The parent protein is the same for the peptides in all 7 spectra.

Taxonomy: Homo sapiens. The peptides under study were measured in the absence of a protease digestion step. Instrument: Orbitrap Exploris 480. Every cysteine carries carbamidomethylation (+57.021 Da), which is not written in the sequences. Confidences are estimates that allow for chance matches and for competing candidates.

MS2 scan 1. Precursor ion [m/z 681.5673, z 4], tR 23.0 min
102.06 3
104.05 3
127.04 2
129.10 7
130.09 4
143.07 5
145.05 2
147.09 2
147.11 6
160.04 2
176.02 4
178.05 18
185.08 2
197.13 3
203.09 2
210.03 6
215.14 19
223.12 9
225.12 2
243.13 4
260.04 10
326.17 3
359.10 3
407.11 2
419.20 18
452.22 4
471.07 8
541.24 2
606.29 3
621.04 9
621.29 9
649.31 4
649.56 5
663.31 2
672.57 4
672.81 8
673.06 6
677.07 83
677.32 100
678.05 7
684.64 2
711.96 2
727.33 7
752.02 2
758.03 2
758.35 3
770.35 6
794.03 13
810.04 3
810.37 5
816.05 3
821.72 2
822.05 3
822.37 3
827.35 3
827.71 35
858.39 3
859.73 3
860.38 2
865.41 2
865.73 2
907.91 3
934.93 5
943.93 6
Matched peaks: 147.11 is y1 +K; 452.22 is y4 +SSM; 419.20 is y7++ +NRD; 541.24 is y9++ +ED; 684.64 is y17+++; 727.33 is y18+++ +K; 770.35 is y19+++ +E; 794.03 is y20+++ +A; 827.71 is y21+++ +T; 621.04 is y21++++; 865.41 is y22+++ +L; 649.31 is y22++++; 243.13 is b2 +EL; 943.93 is b16++; 816.05 is b21+++; 859.73 is b22+++ +M; 129.10 is y1-H2O; 130.09 is y1-NH3; 225.12 is b2-H2O; 326.17 is b3-H2O; 934.93 is b16-H2O++; 102.06 is a1; 215.14 is a2; 677.07 is precursor-H2O++++; 677.32 is precursor-NH3++++; 104.05 is immonium M; 621.29 is y21++++ M+1; 649.56 is y22++++ M+1
Possible sequences:
1) ELTAEKRLEGQEEEEDNRDSSMK [almost certain, 99%]

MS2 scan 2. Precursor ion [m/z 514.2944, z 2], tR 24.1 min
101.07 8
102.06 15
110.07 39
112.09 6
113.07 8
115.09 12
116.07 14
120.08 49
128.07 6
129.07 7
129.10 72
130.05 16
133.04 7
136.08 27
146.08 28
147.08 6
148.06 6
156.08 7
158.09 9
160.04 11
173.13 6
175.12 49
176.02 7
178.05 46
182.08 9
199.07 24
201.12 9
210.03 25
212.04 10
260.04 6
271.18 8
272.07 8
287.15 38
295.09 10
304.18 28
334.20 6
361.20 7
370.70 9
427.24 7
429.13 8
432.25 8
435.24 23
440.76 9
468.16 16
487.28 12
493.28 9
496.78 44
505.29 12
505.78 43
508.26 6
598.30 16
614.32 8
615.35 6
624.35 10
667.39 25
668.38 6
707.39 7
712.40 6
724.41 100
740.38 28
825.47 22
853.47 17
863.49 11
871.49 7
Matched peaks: 175.12 is y1 +R; 667.39 is y6; 334.20 is y6++; 724.41 is y7 +G; 440.76 is y8++ +R; 304.18 is b2 +FR; 361.20 is b3 +G; 740.38 is b7; 370.70 is b7++; 853.47 is b8 +L; 427.24 is b8++; 158.09 is y1-NH3; 271.18 is y2-NH3; 707.39 is y7-NH3; 863.49 is y8-NH3; 432.25 is y8-NH3++; 287.15 is b2-NH3; 825.47 is a8; 505.29 is precursor-H2O++; 505.78 is precursor-NH3++; 493.28 is internal PGPQL; 101.07 is immonium Q; 112.09 is immonium R-NH3; 120.08 is immonium F
Possible sequences:
1) FRGPGPQLR [almost certain, 99%]

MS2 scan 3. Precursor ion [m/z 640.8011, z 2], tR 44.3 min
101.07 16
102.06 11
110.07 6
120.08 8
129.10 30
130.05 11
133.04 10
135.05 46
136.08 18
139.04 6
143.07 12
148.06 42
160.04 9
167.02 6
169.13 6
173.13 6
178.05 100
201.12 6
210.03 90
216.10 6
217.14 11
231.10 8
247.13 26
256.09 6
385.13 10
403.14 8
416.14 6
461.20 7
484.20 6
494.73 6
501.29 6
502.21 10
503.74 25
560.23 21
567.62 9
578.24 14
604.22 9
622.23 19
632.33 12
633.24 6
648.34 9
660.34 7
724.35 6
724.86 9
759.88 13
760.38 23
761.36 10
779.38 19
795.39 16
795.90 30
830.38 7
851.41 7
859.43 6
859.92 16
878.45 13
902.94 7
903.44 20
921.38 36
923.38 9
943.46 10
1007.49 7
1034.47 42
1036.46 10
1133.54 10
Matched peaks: 148.06 is y1 +E; 247.13 is y2 +V; 648.34 is y5 +KCI; 779.38 is y6 +M; 878.45 is y7 +V; 1007.49 is y8 +E; 403.14 is b4; 502.21 is b5 +V; 921.38 is b8 +MKC; 461.20 is b8++; 1034.47 is b9 +I; 1133.54 is b10 +V; 130.05 is y1-H2O; 256.09 is b3-H2O; 385.13 is b4-H2O; 484.20 is b5-H2O; 501.29 is internal KCIV; 102.06 is immonium E; 133.04 is immonium C(cam)
Possible sequences:
1) GDTEVMKCIVE [almost certain, 99%]

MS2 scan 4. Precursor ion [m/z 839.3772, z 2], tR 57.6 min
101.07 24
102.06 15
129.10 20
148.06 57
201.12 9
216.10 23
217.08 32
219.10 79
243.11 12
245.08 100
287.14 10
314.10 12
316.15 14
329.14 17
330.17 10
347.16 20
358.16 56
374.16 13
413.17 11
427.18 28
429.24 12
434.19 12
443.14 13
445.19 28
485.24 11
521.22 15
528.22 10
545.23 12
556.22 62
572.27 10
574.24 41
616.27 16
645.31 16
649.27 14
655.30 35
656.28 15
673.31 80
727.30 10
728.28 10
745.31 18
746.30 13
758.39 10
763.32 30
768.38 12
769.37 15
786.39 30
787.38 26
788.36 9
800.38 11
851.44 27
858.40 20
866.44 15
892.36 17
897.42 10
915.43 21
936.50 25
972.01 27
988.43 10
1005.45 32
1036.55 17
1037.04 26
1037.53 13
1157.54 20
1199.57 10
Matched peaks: 148.06 is y1 +E; 219.10 is y2 +A; 347.16 is y3 +Q; 434.19 is y4 +S; 521.22 is y5 +S; 763.32 is y7 +NQ; 892.36 is y8 +E; 1005.45 is y9 +L; 245.08 is b2 +DE; 358.16 is b3 +L; 445.19 is b4 +S; 574.24 is b5 +E; 673.31 is b6 +V; 786.39 is b7 +L; 915.43 is b8 +E; 1157.54 is b10 +NQ; 329.14 is y3-H2O; 745.31 is y7-H2O; 746.30 is y7-NH3; 988.43 is y9-NH3; 427.18 is b4-H2O; 556.22 is b5-H2O; 655.30 is b6-H2O; 768.38 is b7-H2O; 897.42 is b8-H2O; 217.08 is a2; 330.17 is a3; 645.31 is a6; 201.12 is internal LS; 216.10 is internal QS; 243.11 is internal NQ; 287.14 is internal SQA; 316.15 is internal SEV; 429.24 is internal LSEV; 485.24 is internal LENQ; 101.07 is immonium Q; 102.06 is immonium E
Possible sequences:
1) DELSEVLENQSSQAE [almost certain, 99%]

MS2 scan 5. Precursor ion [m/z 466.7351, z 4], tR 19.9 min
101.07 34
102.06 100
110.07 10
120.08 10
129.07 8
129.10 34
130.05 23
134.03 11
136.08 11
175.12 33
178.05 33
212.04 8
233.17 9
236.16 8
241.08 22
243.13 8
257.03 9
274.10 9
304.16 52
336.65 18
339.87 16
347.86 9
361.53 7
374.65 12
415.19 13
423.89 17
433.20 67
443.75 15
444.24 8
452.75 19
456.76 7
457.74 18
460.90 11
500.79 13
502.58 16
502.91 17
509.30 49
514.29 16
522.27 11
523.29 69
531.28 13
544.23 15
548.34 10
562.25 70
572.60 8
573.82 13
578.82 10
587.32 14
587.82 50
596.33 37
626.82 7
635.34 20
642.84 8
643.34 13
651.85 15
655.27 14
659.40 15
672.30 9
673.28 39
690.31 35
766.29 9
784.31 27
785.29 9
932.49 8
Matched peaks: 175.12 is y1 +R; 304.16 is y2 +E; 433.20 is y3 +E; 562.25 is y4 +E; 690.31 is y5 +Q; 659.40 is b6; 932.49 is b9 +SGE; 523.29 is b10++ +L; 587.82 is b11++ +E; 651.85 is b12++ +Q; 415.19 is y3-H2O; 544.23 is y4-H2O; 672.30 is y5-H2O; 673.28 is y5-NH3; 336.65 is y5-H2O++; 457.74 is b9-H2O++; 578.82 is b11-H2O++; 642.84 is b12-H2O++; 233.17 is a2; 243.13 is internal EL; 274.10 is internal SGE; 101.07 is immonium Q; 102.06 is immonium E; 120.08 is immonium F
Possible sequences:
1) LFRGGKSGELEQEEER [almost certain, 99%]

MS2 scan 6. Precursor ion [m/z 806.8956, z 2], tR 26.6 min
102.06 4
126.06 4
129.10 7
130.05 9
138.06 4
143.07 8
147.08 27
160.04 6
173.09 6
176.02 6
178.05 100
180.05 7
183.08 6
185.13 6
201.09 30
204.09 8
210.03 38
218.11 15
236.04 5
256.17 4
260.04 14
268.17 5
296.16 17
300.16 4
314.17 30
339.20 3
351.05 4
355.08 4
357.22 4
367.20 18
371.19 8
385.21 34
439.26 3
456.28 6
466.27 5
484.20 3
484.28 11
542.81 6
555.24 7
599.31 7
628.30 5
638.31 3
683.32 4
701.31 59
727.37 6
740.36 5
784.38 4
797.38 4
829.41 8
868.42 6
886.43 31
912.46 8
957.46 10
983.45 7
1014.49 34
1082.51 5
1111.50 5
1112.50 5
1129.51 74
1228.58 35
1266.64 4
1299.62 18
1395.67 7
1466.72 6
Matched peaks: 147.08 is y1 +Q; 218.11 is y2 +A; 701.31 is y7; 829.41 is y8 +K; 886.43 is y9 +G; 957.46 is y10 +A; 1014.49 is y11 +G; 1129.51 is y12 +D; 1228.58 is y13 +V; 1299.62 is y14 +A; 201.09 is b2 +EA; 314.17 is b3 +L; 385.21 is b4 +A; 484.28 is b5 +V; 599.31 is b6 +D; 784.38 is b9 +GAG; 1266.64 is b14; 1395.67 is b15 +E; 1466.72 is b16 +A; 130.05 is y1-NH3; 868.42 is y9-H2O; 1111.50 is y12-H2O; 183.08 is b2-H2O; 296.16 is b3-H2O; 367.20 is b4-H2O; 466.27 is b5-H2O; 638.31 is b7-H2O; 102.06 is a1; 173.09 is a2; 357.22 is a4; 456.28 is a5; 185.13 is internal AL; 256.17 is internal ALA; 555.24 is internal PGAEEA; 1112.50 is y12-H2O M+1
Possible sequences:
1) EALAVDGAGKPGAEEAQ [almost certain, 99%]

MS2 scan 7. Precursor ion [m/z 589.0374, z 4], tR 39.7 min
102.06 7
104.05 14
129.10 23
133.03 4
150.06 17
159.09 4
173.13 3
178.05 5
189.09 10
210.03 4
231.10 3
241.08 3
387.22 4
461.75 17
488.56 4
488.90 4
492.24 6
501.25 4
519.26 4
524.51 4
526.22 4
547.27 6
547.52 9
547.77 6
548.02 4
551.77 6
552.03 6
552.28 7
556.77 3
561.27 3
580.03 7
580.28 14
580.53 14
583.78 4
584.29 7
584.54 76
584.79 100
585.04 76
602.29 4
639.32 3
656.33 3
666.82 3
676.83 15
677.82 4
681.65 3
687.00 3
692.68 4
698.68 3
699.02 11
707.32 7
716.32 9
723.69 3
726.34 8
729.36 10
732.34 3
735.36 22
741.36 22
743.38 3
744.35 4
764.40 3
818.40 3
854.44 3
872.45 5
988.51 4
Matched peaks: 150.06 is y1 +M; 461.75 is y7++; 519.26 is y8++ +D; 583.78 is y9++ +E; 676.83 is y10++ +W; 699.02 is y16+++; 524.51 is y16++++; 556.77 is y17++++ +E; 744.35 is b6; 872.45 is b7 +K; 501.25 is b8++ +E; 716.32 is b11++ +WED; 735.36 is b17+++; 732.34 is y11-H2O++; 241.08 is b2-H2O; 526.22 is b4-H2O; 639.32 is b5-H2O; 726.34 is b6-H2O; 854.44 is b7-H2O; 492.24 is b8-H2O++; 707.32 is b11-H2O++; 102.06 is a1; 231.10 is a2; 584.54 is precursor-H2O++++; 584.79 is precursor-NH3++++; 104.05 is immonium M; 159.09 is immonium W; 585.04 is precursor-NH3++++ M+1
Possible sequences:
1) EEERLSKEWEDSKRWSKM [almost certain, 99%]

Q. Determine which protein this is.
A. Chromogranin-A (CHGA, P10645).

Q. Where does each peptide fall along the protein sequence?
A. GDTEVMKCIVE (28-38), DELSEVLENQSSQAE (102-116), EALAVDGAGKPGAEEAQ (273-289), LFRGGKSGELEQEEER (316-331), EEERLSKEWEDSKRWSKM (328-345), ELTAEKRLEGQEEEEDNRDSSMK (351-373), FRGPGPQLR (383-391).

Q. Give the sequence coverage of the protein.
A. Coverage by residue: 105 of 457 (23%).